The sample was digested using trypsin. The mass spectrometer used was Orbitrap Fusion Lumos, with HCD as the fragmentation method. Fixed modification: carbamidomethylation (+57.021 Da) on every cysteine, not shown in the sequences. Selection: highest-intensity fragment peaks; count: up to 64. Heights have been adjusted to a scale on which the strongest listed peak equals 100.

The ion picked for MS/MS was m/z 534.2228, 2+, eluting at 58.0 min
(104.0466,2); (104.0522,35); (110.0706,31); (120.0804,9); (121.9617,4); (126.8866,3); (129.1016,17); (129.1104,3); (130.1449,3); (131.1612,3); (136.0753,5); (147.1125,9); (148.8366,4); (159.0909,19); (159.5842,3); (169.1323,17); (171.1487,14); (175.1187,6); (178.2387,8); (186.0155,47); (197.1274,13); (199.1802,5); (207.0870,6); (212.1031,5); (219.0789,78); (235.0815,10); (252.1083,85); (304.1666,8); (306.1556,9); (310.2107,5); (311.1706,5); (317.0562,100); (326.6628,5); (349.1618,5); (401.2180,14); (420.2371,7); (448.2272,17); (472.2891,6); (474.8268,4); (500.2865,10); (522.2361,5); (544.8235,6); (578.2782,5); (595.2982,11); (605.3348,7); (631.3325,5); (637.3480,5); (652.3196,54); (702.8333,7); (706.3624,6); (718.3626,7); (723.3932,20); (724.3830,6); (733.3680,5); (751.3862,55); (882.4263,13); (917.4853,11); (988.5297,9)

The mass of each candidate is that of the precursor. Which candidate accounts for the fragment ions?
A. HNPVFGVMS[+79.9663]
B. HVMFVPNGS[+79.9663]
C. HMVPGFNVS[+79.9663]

Best fit: A

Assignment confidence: 0.99
Fragment matches: 104.0522 [imm M], 110.0706 [imm H], 120.0804 [imm F], 169.1323 [int(PV-CO)], 186.0155 [y1], 197.1274 [int(PV)], 212.1031 [int(NP)], 219.0789 [y2-H3PO4], 235.0815 [b2-NH3], 252.1083 [b2], 304.1666 [int(VFG)], 311.1706 [int(NPV)], 317.0562 [y2], 326.6628 [b6++], 349.1618 [b3], 401.2180 [int(PVFG)], 420.2371 [a4], 448.2272 [b4], 500.2865 [int(PVFGV)], 522.2361 [y5-H3PO4], 595.2982 [b5], 652.3196 [b6], 718.3626 [y7-H3PO4], 723.3932 [a7], 751.3862 [b7], 882.4263 [b8]